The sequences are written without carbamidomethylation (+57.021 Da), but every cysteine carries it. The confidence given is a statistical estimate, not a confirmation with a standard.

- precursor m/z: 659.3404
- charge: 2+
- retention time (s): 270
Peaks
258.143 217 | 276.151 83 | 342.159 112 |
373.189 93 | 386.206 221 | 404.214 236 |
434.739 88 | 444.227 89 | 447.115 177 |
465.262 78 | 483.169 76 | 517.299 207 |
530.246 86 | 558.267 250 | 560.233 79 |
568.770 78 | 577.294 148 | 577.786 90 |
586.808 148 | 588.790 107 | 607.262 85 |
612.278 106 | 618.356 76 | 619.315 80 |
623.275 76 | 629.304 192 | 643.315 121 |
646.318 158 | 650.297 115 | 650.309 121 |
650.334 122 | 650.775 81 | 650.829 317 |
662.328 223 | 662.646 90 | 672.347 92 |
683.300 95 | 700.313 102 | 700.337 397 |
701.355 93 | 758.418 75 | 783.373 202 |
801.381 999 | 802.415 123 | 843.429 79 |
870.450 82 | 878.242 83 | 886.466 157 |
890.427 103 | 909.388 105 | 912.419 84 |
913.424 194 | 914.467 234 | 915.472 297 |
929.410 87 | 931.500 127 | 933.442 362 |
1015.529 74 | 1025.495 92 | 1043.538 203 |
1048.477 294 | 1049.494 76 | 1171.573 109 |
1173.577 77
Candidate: RSEANAATLQEK
Conf.: 99%
Modifications: none
Formula: C53H92N18O21
Theoretical neutral mass: 1316.6684 Da
Bonds covered: 9 of 11
Explained peaks:
y2-H2O: 258.143
y2: 276.151
b7-NH3++: 342.159
b3: 373.189
y3-H2O: 386.206
y3: 404.214
b4: 444.227
y4: 517.299
b5: 558.267
b11-H2O++: 577.294
b11-NH3++: 577.786
b6-NH3: 612.278
y5: 618.356
b6: 629.304
parent-H2O++: 650.334
parent-NH3++: 650.829
y6-NH3: 672.347
b7-NH3: 683.300
b7: 700.337
b8-H2O: 783.373
b8: 801.381
b9: 914.467
b10-NH3: 1025.495
b11: 1171.573

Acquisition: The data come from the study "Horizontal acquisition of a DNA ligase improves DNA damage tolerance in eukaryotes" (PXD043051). The biological source of the sample is Adineta vaga. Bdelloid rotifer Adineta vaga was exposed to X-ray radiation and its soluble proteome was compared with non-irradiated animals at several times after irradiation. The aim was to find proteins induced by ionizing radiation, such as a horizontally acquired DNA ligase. Proteolysis: trypsin. The instrument was timsTOF Pro.